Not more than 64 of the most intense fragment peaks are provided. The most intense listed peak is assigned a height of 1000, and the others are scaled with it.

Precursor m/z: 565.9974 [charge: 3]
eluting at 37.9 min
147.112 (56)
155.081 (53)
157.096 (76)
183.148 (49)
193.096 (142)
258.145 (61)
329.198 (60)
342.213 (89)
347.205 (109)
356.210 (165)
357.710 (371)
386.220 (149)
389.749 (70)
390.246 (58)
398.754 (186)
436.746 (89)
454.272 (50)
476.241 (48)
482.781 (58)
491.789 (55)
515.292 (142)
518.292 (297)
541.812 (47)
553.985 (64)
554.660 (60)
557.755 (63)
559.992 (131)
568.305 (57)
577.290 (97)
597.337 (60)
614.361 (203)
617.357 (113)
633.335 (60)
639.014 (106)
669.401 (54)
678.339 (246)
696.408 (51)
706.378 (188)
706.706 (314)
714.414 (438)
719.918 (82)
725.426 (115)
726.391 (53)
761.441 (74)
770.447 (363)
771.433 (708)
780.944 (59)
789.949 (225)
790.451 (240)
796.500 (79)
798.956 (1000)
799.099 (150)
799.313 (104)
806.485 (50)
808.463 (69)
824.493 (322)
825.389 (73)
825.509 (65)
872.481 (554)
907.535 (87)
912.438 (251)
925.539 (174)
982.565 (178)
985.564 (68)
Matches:
1) VGTTRVPLTGPVK(+114.04)EK (80%)
2) VGTTRVPLTGPVKEK(+114.04) (20%)
Too few site-determining ions to place the modification firmly.
Taxon: Mus musculus; Measured neutral mass: 1694.970 Da
Annotated peaks for the leading candidate: y(14)^2+ 798.956; y(6) 771.433; y(7) 872.481; y(5) 714.414; y(5)^2+ 357.710; y(13)^2+ 770.447; b(8) 824.493; y(3) 518.292; y(14)-H2O^2+ isotope 790.451; y(14)-H2O^2+ 789.949; b(6) 614.361; b(10) 982.565; b(9) 925.539; b(7)^2+ 356.210; y(6)^2+ 386.220; b(5) 515.292; prec-H2O^3+ 559.992; y(4) 617.357; b(7)-H2O^2+ 347.205; internal VK(+114.04) 342.213; y(7)^2+ 436.746; b(9)-H2O 907.535; y(12)^2+ 719.918; a(8) 796.500; b(2) 157.096; y(13)-H2O^2+ 761.441; y(8) 985.564; b(3) 258.145; b(6)-NH3 597.337; b(10)-H2O^2+ 482.781; internal PVK(+114.04)E 568.305; y(1) 147.112; b(10)^2+ 491.789; y(11)^2+ 669.401; internal GP 155.081; y(5)-H2O 696.408; b(8)-H2O 806.485; b(9)-H2O^2+ 454.272; y(9)^2+ 541.812

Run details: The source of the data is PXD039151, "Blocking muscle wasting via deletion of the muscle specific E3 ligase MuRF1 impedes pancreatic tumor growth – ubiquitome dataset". Source species: Mus musculus. Recorded for this sample: material: tibialis anterior muscle (pooled); extract: diGly (K-ε-GG) ubiquitin remnant peptide enrichment. The digest was prepared with trypsin. Instrument: Orbitrap Fusion Lumos, HCD.